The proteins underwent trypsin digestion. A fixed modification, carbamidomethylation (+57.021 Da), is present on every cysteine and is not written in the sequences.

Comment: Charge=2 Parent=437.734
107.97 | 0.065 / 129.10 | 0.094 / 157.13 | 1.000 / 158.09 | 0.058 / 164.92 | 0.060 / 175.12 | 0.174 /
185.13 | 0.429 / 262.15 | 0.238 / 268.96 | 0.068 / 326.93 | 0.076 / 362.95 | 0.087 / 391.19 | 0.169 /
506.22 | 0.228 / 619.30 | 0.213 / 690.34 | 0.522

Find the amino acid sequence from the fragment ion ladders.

Precursor record: m/z 437.734 | charge 2+ | neutral mass 873.453 Da.

y series from the C-terminal end, starting value H2O + H+ (19.018):
y1 175.12: +156.10 = R
y2 262.15: +87.03 = S
y3 391.19: +129.04 = E
y4 506.22: +115.03 = D
y5 619.30: +113.08 = L/I
y6 690.34: +71.04 = A
From the last y ion to the intact peptide (MH+): 184.12 = a gap that could be A + L/I

Result: <184.12>ALDESR, incomplete where a mass is shown. I and L are not distinguished.

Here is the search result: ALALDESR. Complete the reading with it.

AL weighs 184.121, for the gap of 184.12.
The peptide's calculated mass is 873.456 Da.

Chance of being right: 99%
Ion assignments: 175.12 [y1] | 262.15 [y2] | 391.19 [y3] | 506.22 [y4] | 619.30 [y5] | 690.34 [y6] | 185.13 [b2] | 158.09 [y1-17] | 157.13 [a2]